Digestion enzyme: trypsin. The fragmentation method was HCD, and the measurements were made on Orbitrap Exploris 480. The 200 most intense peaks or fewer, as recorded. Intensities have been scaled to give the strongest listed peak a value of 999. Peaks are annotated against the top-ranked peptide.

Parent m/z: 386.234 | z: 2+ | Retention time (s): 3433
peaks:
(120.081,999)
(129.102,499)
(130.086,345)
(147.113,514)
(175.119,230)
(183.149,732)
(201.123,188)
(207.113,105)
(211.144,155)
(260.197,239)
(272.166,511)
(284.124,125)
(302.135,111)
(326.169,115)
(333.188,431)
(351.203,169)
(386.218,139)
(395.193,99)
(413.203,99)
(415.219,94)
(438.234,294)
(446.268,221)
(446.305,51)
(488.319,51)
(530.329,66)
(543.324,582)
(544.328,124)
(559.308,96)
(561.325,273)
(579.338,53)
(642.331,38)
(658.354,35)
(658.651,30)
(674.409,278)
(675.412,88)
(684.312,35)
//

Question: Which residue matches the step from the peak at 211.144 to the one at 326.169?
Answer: The gap comes to 115.025. The residue that fits is aspartate (D), residue mass 115.027.

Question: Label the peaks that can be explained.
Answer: 147.113 is y1, 260.197 is y2, 561.325 is y5, 674.409 is y6, 211.144 is b2, 326.169 is b3, 413.203 is b4, 129.102 is y1-H2O, 130.086 is y1-NH3, 395.193 is b4-H2O, 183.149 is a2, 284.124 is int DSV-H2O, 302.135 is int DSV, 415.219 is int IDSV, 675.412 is y6+i

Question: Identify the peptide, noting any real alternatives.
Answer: PIDSVLK
Confidence: 99%

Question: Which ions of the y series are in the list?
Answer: y1, y2, y5 and y6.